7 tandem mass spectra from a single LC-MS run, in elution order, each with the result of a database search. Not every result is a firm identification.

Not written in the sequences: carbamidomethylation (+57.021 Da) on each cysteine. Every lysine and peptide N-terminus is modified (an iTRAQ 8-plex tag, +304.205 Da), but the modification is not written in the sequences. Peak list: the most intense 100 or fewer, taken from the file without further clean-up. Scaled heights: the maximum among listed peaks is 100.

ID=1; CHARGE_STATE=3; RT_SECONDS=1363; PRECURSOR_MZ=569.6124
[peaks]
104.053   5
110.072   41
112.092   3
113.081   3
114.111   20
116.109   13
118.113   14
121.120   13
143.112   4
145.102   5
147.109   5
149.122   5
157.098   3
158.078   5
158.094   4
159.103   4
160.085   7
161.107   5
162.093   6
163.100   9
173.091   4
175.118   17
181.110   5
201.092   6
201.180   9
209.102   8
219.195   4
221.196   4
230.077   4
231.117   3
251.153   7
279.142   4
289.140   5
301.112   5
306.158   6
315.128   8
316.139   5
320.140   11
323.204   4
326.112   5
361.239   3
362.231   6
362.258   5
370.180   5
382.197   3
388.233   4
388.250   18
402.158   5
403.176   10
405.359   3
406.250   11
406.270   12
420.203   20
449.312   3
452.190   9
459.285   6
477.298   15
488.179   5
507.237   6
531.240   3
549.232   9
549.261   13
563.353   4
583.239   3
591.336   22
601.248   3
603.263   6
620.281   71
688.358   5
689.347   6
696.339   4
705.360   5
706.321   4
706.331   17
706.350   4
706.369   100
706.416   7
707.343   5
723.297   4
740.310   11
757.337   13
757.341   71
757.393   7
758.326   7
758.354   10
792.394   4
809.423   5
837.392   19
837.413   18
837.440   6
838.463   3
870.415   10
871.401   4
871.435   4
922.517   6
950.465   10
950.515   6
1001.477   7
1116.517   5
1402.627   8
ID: TANDMIHAENMR
Conf.: almost certain, 99%
Alternative assignments: none
Fragment annotation:
706.37,b4
620.28,y5
757.34,y6
110.07,Imm-H
591.34,b3
114.11,reporter ion
420.20,y3
837.41,b5
175.12,y1
477.30,b2
118.11,reporter ion
121.12,reporter ion
116.11,reporter ion
740.31,y6-NH3
758.35,b11-NH3 2+
870.42,y7
403.18,y3-NH3
452.19,int(HAEN)
209.10,int(HA)
315.13,int(AEN)
1001.48,y8
306.16,y2
603.26,y5-NH3
689.35,b4-NH3
459.29,b2-H2O
181.11,int(HA-CO)
301.11,int(AND)
688.36,b4-H2O
104.05,Imm-M
563.35,a3
230.08,int(ND)
158.09,y1-NH3
531.24,y4-H2O

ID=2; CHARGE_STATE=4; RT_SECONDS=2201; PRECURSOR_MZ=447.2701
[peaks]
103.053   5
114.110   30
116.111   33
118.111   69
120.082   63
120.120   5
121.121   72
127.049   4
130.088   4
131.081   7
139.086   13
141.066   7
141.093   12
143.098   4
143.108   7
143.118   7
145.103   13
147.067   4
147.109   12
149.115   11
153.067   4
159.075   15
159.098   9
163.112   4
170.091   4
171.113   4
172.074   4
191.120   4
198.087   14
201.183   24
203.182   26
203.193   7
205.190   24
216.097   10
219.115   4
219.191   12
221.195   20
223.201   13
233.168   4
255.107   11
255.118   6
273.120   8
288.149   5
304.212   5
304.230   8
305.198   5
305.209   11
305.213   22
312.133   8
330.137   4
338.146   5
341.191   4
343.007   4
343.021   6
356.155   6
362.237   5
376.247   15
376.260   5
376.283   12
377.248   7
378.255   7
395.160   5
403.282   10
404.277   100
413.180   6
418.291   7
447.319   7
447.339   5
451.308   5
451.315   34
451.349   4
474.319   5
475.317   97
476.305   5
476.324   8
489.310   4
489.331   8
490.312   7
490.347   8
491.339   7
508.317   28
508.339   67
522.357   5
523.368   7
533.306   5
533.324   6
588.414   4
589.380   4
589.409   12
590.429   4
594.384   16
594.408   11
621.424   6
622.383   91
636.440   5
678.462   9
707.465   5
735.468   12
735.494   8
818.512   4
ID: VAFITGGGTGLGK
Conf.: almost certain, 99%
Alternative assignments: none
Fragment annotation:
404.28,b1
475.32,b2
622.38,b3
121.12,reporter ion
118.11,reporter ion
508.34,y2
451.32,y1
116.11,reporter ion
114.11,reporter ion
305.21,tag ion
594.38,a3
198.09,int(TGG-H2O)
376.28,a1
735.47,b4
216.10,int(TGG)
476.32,b2 isotope
273.12,int(TGGG)
621.42,y3
120.12,reporter ion
818.51,b5-H2O

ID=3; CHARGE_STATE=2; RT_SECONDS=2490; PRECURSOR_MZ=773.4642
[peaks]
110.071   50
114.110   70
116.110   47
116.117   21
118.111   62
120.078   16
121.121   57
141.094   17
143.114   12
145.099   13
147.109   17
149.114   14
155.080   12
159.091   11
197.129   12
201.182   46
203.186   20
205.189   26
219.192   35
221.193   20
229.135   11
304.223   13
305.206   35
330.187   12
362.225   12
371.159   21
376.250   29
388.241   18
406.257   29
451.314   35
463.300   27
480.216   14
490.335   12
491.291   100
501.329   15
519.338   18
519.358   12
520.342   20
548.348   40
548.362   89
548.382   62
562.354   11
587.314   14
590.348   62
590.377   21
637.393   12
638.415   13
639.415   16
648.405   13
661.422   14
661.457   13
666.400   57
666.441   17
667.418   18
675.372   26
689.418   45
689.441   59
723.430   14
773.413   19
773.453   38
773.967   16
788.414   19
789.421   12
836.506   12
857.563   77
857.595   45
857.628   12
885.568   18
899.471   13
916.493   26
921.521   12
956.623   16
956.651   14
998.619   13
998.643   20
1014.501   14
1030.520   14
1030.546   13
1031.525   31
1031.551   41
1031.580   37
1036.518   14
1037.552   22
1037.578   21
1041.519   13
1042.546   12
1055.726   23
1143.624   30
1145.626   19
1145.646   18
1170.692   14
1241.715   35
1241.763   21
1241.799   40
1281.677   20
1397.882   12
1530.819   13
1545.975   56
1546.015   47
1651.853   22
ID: ALSFIQMK
Conf.: more likely than not, 80%
Alternative assignments: ATVFLAMGK (less likely, 5%)
Another sequence also explains some of the peaks.
Fragment annotation, taking the likeliest candidate:
548.36,a3
114.11,reporter ion
118.11,reporter ion
121.12,reporter ion
116.11,reporter ion
451.31,y1
376.25,b1
116.12,reporter ion
1170.69,y7
723.43,b4
836.51,b5

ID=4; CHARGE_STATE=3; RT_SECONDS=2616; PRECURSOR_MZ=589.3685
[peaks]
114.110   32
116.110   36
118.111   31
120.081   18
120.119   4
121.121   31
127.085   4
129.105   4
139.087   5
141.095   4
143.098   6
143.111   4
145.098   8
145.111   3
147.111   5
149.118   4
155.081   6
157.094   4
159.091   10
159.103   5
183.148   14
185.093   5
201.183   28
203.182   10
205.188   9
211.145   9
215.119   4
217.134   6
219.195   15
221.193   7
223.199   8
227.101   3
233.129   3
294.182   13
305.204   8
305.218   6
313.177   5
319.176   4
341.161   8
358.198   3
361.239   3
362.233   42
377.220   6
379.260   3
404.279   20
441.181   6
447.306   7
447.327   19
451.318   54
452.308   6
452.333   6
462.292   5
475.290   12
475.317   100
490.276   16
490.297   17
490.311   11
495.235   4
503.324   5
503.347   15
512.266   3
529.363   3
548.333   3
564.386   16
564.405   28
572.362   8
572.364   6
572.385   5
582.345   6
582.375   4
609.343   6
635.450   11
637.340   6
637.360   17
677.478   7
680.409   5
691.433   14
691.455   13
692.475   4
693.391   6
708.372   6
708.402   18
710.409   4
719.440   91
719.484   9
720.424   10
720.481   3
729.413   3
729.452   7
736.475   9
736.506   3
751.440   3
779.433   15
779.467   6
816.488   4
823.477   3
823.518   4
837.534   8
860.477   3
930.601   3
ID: GLPFPLTTAIK
Conf.: almost certain, 99%
Alternative assignments: none
Fragment annotation:
475.32,b2
719.44,b4
451.32,y1
362.23,b1
116.11,reporter ion
114.11,reporter ion
118.11,reporter ion
121.12,reporter ion
564.41,y2
447.33,a2
635.45,y3
736.48,y4
837.53,y5
572.36,b3
120.12,reporter ion
816.49,b5

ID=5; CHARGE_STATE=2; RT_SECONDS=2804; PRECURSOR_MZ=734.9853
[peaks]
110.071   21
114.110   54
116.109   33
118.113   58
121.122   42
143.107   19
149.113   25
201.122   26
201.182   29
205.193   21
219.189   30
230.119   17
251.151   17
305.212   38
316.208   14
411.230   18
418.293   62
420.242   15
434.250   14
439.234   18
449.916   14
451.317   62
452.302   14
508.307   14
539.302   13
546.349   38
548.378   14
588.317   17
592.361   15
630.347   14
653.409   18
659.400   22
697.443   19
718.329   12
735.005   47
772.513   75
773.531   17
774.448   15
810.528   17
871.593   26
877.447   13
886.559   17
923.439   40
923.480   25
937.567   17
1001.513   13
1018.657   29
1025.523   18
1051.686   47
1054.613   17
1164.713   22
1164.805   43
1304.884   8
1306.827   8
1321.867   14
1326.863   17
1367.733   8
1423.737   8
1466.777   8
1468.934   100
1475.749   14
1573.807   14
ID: IQLLVFK
Conf.: almost certain, 98%
Alternative assignments: none
Fragment annotation:
772.51,b4
418.29,b1
451.32,y1
118.11,reporter ion
114.11,reporter ion
1051.69,y6
121.12,reporter ion
305.21,tag ion
546.35,b2
116.11,reporter ion
1018.66,b6
871.59,b5
697.44,y3
810.53,y4

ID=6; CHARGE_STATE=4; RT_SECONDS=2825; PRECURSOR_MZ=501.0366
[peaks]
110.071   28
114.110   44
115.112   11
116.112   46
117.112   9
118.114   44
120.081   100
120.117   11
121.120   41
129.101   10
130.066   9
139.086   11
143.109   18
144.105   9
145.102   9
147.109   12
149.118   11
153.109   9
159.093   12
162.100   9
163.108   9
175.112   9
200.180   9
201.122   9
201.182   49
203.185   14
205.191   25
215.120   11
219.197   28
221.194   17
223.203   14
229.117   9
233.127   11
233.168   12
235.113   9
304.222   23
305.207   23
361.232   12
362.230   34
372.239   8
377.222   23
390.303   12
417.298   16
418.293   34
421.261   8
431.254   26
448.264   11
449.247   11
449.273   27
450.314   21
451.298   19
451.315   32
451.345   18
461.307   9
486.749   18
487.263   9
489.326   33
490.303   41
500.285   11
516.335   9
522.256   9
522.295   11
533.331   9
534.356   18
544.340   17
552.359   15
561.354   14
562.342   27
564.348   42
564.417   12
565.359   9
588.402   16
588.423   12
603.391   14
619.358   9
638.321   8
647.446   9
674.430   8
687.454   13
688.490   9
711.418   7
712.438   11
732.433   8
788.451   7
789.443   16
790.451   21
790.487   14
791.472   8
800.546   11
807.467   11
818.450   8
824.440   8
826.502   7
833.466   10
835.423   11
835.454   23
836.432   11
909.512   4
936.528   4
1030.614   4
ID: GVGTSEHALIEILTTR
Conf.: highly likely, 90%
Alternative assignments: none
Fragment annotation:
116.11,reporter ion
118.11,reporter ion
114.11,reporter ion
121.12,reporter ion
490.30,y4
362.23,b1
110.07,Imm-H
377.22,y3
835.45,b6
603.39,y5
115.11,reporter ion
120.12,reporter ion
117.11,reporter ion
461.31,b2
732.43,y6

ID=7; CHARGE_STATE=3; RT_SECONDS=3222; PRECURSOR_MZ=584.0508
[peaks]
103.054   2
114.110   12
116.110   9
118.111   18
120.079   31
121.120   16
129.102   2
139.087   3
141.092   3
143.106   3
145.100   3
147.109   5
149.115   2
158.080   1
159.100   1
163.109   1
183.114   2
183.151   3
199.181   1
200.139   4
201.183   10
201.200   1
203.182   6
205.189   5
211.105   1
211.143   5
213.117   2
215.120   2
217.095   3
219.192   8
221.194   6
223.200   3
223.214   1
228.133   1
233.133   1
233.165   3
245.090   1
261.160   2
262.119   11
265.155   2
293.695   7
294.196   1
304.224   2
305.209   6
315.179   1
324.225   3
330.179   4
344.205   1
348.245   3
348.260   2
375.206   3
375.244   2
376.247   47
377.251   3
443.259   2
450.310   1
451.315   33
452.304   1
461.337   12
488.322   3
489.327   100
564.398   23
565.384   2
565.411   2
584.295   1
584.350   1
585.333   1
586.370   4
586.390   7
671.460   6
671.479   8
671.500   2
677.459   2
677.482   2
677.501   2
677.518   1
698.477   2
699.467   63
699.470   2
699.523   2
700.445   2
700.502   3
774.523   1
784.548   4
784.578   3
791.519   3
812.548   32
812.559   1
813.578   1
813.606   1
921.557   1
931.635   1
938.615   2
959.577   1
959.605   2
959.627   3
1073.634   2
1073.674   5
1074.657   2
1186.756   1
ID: ALPLLFNLLK
Conf.: almost certain, 99%
Alternative assignments: none
Fragment annotation:
489.33,b2
376.25,b1
451.32,y1
564.40,y2
118.11,reporter ion
121.12,reporter ion
114.11,reporter ion
461.34,a2
262.12,int(FN)
116.11,reporter ion
586.39,b3
305.21,tag ion
1073.67,b7
211.14,int(LP)
200.14,int(NL-CO)
791.52,y4
959.63,b6
324.23,int(LPL)
377.25,b1 isotope
233.17,int(LF-CO)
938.62,y5
348.26,a1
677.48,y3
699.47,b4
261.16,int(LF)
228.13,int(NL)
812.56,b5
921.56,y5-NH3
1186.76,b8

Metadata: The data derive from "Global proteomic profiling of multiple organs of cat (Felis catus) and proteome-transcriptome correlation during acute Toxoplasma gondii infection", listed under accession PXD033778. The biological source of the sample is Felis catus. Recorded for this sample: time: 7 days post-infection. The sample was digested using trypsin. Acquisition was done on TripleTOF 5600.